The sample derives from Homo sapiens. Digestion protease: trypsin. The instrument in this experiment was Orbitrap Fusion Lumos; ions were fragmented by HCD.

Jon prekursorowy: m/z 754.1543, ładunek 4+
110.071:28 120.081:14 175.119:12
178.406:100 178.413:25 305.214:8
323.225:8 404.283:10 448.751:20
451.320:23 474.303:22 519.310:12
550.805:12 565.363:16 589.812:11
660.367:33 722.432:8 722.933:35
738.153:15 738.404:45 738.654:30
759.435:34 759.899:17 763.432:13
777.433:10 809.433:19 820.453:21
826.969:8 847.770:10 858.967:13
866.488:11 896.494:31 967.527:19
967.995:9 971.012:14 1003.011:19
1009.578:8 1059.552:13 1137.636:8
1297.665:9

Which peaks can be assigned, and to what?
175.12 -> y1 +R, 474.30 -> y4 +VSL, 660.37 -> y6 +AD, 759.44 -> y7 +V, 896.49 -> y8 +H, 448.75 -> y8++, 1009.58 -> y9 +L, 1137.64 -> y11 +GA, 1297.67 -> y12 +C(+57.02), 404.28 -> b1 +(+304.21)-V, 550.81 -> b7++, 759.90 -> b11++, 809.43 -> b12++ +V, 858.97 -> b13++ +V, 1003.01 -> b16++ +C(+57.02)GA, 1059.55 -> b17++ +L, 738.15 -> precursor-CH4SO++++, 110.07 -> H immonium, 305.21 -> whole tag, 738.40 -> precursor-CH4SO++++ 13C, 738.65 -> precursor-CH4SO++++ 13C2

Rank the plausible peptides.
{"(+304.21)-VQAERPDTM(+15.99)LGVVC(+57.02)GALHVADVSLR": 0.99}